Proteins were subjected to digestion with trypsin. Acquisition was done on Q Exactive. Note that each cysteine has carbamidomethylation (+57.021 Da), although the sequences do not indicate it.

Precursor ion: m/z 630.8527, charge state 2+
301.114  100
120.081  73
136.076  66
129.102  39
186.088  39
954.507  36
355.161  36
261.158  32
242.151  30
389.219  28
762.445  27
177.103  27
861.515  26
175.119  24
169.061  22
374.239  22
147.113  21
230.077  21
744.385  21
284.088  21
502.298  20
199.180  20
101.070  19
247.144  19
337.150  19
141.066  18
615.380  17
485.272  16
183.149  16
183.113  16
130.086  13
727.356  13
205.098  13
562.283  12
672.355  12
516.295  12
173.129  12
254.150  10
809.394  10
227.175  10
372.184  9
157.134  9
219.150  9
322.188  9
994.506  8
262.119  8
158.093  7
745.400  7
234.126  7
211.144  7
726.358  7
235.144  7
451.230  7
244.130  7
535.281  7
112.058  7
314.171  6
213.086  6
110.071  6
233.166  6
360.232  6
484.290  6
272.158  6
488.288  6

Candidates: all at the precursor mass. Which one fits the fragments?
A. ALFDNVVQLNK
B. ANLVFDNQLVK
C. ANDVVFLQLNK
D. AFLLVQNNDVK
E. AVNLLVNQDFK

Candidate C. For the b and y ions, the match counts are 4 for A, 2 for B, 9 for C, 1 for D and 1 for E.

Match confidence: very strong
Peaks accounted for:
147.113 → y1
261.158 → y2
374.239 → y3
502.298 → y4
615.380 → y5
762.445 → y6
861.515 → y7
186.088 → b2
301.114 → b3
129.102 → y1-H2O
130.086 → y1-NH3
244.130 → y2-NH3
484.290 → y4-H2O
485.272 → y4-NH3
169.061 → b2-NH3
284.088 → b3-NH3
158.093 → a2
314.171 → internal-DVV
389.219 → internal-FLQ
488.288 → internal-VFLQ
101.070 → Q immonium
120.081 → F immonium